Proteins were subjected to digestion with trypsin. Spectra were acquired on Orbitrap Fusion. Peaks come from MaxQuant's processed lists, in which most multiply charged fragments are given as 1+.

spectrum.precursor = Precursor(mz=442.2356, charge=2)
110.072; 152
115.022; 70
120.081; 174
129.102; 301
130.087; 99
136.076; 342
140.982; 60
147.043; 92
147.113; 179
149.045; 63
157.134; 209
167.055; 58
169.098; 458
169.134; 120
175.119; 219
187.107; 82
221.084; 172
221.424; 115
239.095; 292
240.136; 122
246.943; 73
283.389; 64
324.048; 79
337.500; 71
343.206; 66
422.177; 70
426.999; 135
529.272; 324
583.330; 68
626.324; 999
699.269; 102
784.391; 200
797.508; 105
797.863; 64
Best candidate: VSAPGEAPR 99%
Calculated mass: 882.4559 Da
Error: +0.8 ppm
Precursor neutral mass: 882.457 Da
Peaks accounted for: 169.098 [b_2-H2O]; 175.119 [y_1]; 187.107 [b_2]; 240.136 [b_3-H2O]; 343.206 [y_3]; 529.272 [y_5]; 626.324 [y_6]; 784.391 [y_8]